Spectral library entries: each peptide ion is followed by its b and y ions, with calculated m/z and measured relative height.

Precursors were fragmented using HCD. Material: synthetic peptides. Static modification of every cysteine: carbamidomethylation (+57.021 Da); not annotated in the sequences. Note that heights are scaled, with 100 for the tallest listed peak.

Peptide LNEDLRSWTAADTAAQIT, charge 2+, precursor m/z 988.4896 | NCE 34
(120.066 29) "y1"
(228.134 36) "b2"
(233.150 27) "y2"
(357.177 13) "b3"
(361.208 8) "y3"
(432.245 2) "y4"
(472.204 13) "b4"
(558.278 18) "b9++"
(585.288 17) "b5"
(593.796 20) "b10++"
(629.315 23) "b11++"
(686.828 35) "b12++"
(737.352 47) "b13++"
(741.389 43) "b6"
(772.871 9) "b14++"
(808.389 6) "b15++"
(810.405 3) "y15++"
(828.421 15) "b7"
(872.418 4) "b16++"
(928.961 4) "b17++"
(1014.500 42) "b8"
(1115.548 49) "b9"
(1186.585 68) "b10"
(1257.622 54) "b11"
(1372.649 100) "b12"
(1391.691 3) "y13"
(1473.697 15) "b13"
(1544.734 29) "b14"
(1615.771 46) "b15"
(1743.830 15) "b16"

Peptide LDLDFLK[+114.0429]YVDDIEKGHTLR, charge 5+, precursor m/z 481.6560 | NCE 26
(175.119 3) "y1"
(229.118 37) "b2"
(288.203 2) "y2"
(292.169 2) "y5++"
(318.522 5) "y8+++"
(342.202 2) "b3"
(356.217 8) "y6++"
(356.865 4) "y9+++"
(389.251 3) "y3"
(395.207 8) "y10+++"
(420.738 12) "y7++"
(428.230 11) "y11+++"
(457.229 10) "b4"
(477.280 11) "y8++"
(482.584 30) "y12+++"
(534.793 21) "y9++"
(563.297 41) "y13+++"
(583.331 11) "y5"
(592.307 100) "y10++"
(600.992 21) "y14+++"
(604.298 17) "b5"
(641.841 34) "y11++"
(650.014 25) "y15+++"
(688.357 32) "y16+++"
(711.426 3) "y6"
(717.382 5) "b6"
(723.373 30) "y12++"
(726.356 3) "b11++"
(840.469 3) "y7"
(844.442 7) "y13++"
(900.984 3) "y14++"

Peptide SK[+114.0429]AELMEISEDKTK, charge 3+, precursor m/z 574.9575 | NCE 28
(147.113 10) "y1"
(248.160 5) "y2"
(330.177 11) "b2"
(354.182 14) "y6++"
(376.255 9) "y3"
(387.694 5) "b6++"
(401.214 6) "b3"
(410.724 16) "y7++"
(452.216 6) "b7++"
(475.245 7) "y8++"
(491.282 11) "y4"
(530.257 10) "b4"
(540.766 8) "y9++"
(552.274 5) "b9++"
(597.308 10) "y10++"
(620.325 15) "y5"
(643.341 39) "b5"
(661.829 4) "y11++"
(697.348 49) "y12++"
(707.357 100) "y6"
(738.356 4) "b12++"
(774.381 31) "b6"
(818.417 4) "y13++"
(820.441 37) "y7"
(903.424 61) "b7"
(949.484 26) "y8"
(1080.524 5) "y9"

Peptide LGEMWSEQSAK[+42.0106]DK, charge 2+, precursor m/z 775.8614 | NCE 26
(147.113 3) "y1"
(171.113 12) "b2"
(262.140 11) "y2"
(300.155 47) "b3"
(431.196 17) "b4"
(432.245 12) "y3"
(503.282 8) "y4"
(560.767 7) "y9++"
(590.314 23) "y5"
(617.275 19) "b5"
(626.287 14) "y10++"
(690.809 3) "y11++"
(704.307 5) "b6"
(718.373 17) "y6"
(719.319 3) "y12++"
(833.350 2) "b7"
(847.416 25) "y7"
(934.448 100) "y8"
(961.408 3) "b8"
(1048.440 1) "b9"
(1120.527 75) "y9"
(1251.567 19) "y10"
(1289.583 1) "b11"
(1380.610 1) "y11"
(1404.610 1) "b12"
(1437.631 5) "y12"

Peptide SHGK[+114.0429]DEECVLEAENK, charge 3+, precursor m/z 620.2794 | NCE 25
(147.113 10) "y1"
(225.098 23) "b2"
(261.156 16) "y2"
(352.185 6) "y6++"
(390.198 7) "y3"
(449.188 12) "b7++"
(461.235 27) "y4"
(481.734 9) "y8++"
(529.204 34) "b8++"
(578.738 39) "b9++"
(590.278 59) "y5"
(635.280 16) "b10++"
(639.284 7) "b5"
(699.801 9) "b11++"
(703.362 100) "y6"
(735.320 7) "b12++"
(768.327 8) "b6"
(802.430 37) "y7"
(817.870 18) "y13++"
(897.370 14) "b7"
(962.461 18) "y8"
(1057.400 9) "b8"
(1091.504 7) "y9"
(1156.469 13) "b9"

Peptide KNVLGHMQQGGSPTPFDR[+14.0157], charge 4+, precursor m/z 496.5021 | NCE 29
(189.135 12) "y1"
(217.131 2) "b6+++"
(226.119 3) "y3++"
(243.145 1) "b2"
(274.645 37) "y4++"
(304.162 5) "y2"
(325.193 3) "b6++"
(365.191 3) "b10+++"
(384.198 1) "b11+++"
(413.208 1) "b12+++"
(451.230 19) "y3"
(454.742 4) "b8++"
(474.233 3) "y9++"
(479.242 3) "b14+++"
(518.771 6) "b9++"
(547.282 4) "b10++"
(548.283 100) "y4"
(575.793 15) "b11++"
(602.291 5) "y11++"
(619.309 54) "b12++"
(649.378 6) "b6"
(718.359 3) "b14++"
(746.383 2) "y6"
(780.419 3) "b7"
(908.477 3) "b8"

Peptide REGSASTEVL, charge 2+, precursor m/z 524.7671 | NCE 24
(132.102 14) "y1"
(231.170 21) "y2"
(345.164 1) "b7++"
(409.686 29) "b8++"
(459.220 25) "b9++"
(501.242 3) "b5"
(588.274 5) "b6"
(689.321 8) "b7"
(818.364 100) "b8"
(917.432 25) "b9"

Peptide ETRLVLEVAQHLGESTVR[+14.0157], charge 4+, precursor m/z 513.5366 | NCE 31
(189.135 22) "y1"
(288.203 6) "y2"
(300.179 2) "b5++"
(387.199 7) "b3"
(389.251 6) "y3"
(404.223 2) "y11+++"
(421.243 3) "b7++"
(456.749 58) "y8++"
(476.283 17) "y4"
(500.283 18) "b4"
(520.778 11) "y9++"
(556.296 66) "y10++"
(599.351 70) "b5"
(605.325 6) "y5"
(605.831 79) "y11++"
(641.365 2) "y17+++"
(662.347 100) "y6"
(670.352 50) "y12++"
(712.435 34) "b6"
(726.894 20) "y13++"
(775.431 46) "y7"
(776.428 19) "y14++"
(841.478 36) "b7"
(912.490 36) "y8"
(1040.548 6) "y9"
(1111.585 3) "y10"

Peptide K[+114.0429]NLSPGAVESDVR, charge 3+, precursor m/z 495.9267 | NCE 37
(175.119 44) "y1"
(274.187 69) "y2"
(357.188 7) "b2"
(389.214 10) "y3"
(470.272 11) "b3"
(476.246 70) "y4"
(557.304 14) "b4"
(605.289 100) "y5"
(704.357 30) "y6"
(711.378 29) "b6"
(775.394 11) "y7"
(782.416 32) "b7"
(832.416 20) "y8"
(929.469 11) "y9"

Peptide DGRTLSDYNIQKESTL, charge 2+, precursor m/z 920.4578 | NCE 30
(233.150 11) "y2"
(329.157 14) "b3"
(511.731 15) "b9++"
(543.289 21) "b5"
(568.273 15) "b10++"
(577.319 68) "y5"
(630.321 17) "b6"
(705.378 18) "y6"
(745.348 87) "b7"
(760.871 84) "b13++"
(804.387 51) "b14++"
(854.910 12) "b15++"
(862.944 16) "y15++"
(908.411 29) "b8"
(1022.454 80) "b9"
(1095.568 13) "y9"
(1135.538 78) "b10"
(1263.596 100) "b11"
(1391.691 15) "b12"

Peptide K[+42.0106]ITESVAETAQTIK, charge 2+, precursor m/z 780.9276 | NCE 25
(147.113 4) "y1"
(260.197 2) "y2"
(284.197 45) "b2"
(361.245 6) "y3"
(385.245 18) "b3"
(489.303 5) "y4"
(514.287 11) "b4"
(560.340 6) "y5"
(601.319 7) "b5"
(639.333 3) "y12++"
(661.388 16) "y6"
(700.388 4) "b6"
(771.425 5) "b7"
(790.430 21) "y7"
(861.468 48) "y8"
(900.467 4) "b8"
(960.536 20) "y9"
(1001.515 2) "b9"
(1047.568 31) "y10"
(1176.611 20) "y11"
(1200.611 1) "b11"
(1277.658 100) "y12"
(1390.742 5) "y13"

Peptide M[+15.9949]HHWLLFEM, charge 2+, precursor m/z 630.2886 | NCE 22
(150.058 10) "y1"
(279.101 17) "y2"
(285.102 2) "b2"
(361.166 2) "b5++"
(417.708 8) "b6++"
(422.160 4) "b3"
(426.169 16) "y3"
(491.242 24) "b7++"
(539.253 6) "y4"
(555.763 100) "b8++"
(608.240 6) "b4"
(652.337 2) "y5"
(721.324 17) "b5"
(834.408 36) "b6"
(975.476 2) "y7"
(981.476 35) "b7"
(1110.519 13) "b8"

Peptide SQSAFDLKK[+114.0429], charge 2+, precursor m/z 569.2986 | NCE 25
(216.098 72) "b2"
(261.156 11) "y1"
(303.130 15) "b3"
(374.167 6) "b4"
(382.719 1) "y5++"
(389.251 12) "y2"
(461.753 2) "y7++"
(502.335 16) "y3"
(521.235 3) "b5"
(525.783 2) "y8++"
(617.362 22) "y4"
(636.262 3) "b6"
(764.430 41) "y5"
(835.467 28) "y6"
(877.441 1) "b8"
(922.499 100) "y7"